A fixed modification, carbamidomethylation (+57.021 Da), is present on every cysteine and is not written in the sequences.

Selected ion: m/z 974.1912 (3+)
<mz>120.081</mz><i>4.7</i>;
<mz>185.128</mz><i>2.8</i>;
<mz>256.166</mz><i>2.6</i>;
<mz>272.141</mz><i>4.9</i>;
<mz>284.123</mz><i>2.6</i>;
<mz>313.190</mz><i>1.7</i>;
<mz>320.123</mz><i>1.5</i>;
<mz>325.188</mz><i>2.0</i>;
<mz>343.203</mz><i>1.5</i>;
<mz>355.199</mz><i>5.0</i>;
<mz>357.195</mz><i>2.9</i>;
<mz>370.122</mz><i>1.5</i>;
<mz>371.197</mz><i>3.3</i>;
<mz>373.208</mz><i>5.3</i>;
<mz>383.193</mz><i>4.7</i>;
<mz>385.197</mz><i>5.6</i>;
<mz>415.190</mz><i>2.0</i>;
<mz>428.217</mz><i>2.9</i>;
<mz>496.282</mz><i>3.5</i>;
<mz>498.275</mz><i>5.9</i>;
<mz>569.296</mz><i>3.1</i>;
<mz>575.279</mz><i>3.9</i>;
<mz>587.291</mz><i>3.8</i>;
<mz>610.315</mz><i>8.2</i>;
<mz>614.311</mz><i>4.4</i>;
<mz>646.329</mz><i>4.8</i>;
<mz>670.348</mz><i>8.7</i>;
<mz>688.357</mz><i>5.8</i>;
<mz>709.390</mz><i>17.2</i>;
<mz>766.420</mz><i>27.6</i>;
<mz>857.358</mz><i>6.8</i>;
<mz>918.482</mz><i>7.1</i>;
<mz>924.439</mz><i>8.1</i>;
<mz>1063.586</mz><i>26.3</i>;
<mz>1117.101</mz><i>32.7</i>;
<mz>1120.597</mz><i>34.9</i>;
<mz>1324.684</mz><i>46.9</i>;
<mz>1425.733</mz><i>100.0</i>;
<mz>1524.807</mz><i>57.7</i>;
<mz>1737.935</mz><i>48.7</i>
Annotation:
- 371.197: y3 +SHK
- 709.390: y7
- 355.199: y7++
- 766.420: y8 +G
- 1063.586: y11 +PTV
- 1120.597: y12 +G
- 1324.684: y14 +GF
- 1425.733: y15 +T
- 1524.807: y16 +V
- 1737.935: y18 +NV
- 1117.101: y23++
- 185.128: b2 +LA
- 256.166: b3 +A
- 688.357: b7
- 670.348: b7-H2O
- 284.123: PEG internal
- 610.315: PEGVIN internal
- 120.081: immonium F
Suggested sequence: LAAEVGFPEGVINVVTGFGPTVGGPLASHK, probability 90%
PTMs: none | Calculated monoisotopic mass: 2919.5494 Da | Bonds covered: 12 of 29 | Protein match: Aldehyde dehydrogenase domain-containing protein (PPAR00522_LOCUS17301, A0A7S0VE95) | Location: 260-289 | Order not shown by the fragments: L1-A2, E4-F7, P8-I12, N13-V14, G17-F18, P20-V22, G24-A27, S28-K30

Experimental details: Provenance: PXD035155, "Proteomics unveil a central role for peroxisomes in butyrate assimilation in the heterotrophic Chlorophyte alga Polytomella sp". The sample is from Polytomella sp. SAG 198.80. Experimental condition: strain: SAG 198.80; material: cells; medium: HBP medium with butyrate (1 gC/L); time: exponential growth phase. Protease for the digest: trypsin. The mass spectrometer used for acquisition was Q Exactive HF.